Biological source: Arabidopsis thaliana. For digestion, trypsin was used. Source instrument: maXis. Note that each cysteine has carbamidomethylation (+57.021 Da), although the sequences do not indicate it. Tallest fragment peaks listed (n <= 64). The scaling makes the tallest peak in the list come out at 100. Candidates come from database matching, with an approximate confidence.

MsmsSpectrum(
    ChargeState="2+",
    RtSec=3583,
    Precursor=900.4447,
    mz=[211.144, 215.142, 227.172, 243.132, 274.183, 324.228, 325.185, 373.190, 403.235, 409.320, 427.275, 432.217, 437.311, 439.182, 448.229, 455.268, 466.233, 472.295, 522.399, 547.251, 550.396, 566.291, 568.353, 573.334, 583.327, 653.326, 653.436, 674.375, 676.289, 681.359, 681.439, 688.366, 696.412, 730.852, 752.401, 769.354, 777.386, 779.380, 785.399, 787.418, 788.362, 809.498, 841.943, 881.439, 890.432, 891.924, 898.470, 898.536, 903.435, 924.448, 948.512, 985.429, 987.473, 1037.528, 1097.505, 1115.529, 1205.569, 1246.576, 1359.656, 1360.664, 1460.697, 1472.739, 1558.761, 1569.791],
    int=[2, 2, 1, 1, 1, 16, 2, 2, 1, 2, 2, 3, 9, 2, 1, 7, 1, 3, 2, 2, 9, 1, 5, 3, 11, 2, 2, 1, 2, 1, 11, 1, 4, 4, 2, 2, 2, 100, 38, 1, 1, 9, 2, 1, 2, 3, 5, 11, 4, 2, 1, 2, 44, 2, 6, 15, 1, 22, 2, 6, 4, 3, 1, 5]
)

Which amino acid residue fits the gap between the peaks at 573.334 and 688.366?
The gap equals 115.032 and corresponds to aspartate (D), which has a residue mass of 115.027.

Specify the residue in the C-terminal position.
That is arginine (R).

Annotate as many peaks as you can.
274.183 is y2 | 403.235 is y3 | 573.334 is y5 | 688.366 is y6 | 948.512 is y8 | 1460.697 is y13 | 730.852 is y13++ | 779.380 is y14++ | 243.132 is b2 | 566.291 is b5 | 215.142 is a2 | 891.924 is precursor-NH3++ | 439.182 is int PPED

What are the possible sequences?
LEPPEDGNFLDGLEVR - confident

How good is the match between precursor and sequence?
The calculated m/z is 900.4441, so the error is +0.6 ppm.

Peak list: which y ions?
y2, y3, y5, y6, y8, y13 and y14.

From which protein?
Structural maintenance of chromosomes protein 2-1 (SMC2-1, Q9C5Y4), residues 1054 to 1069; number of other genes with the same peptide: 2.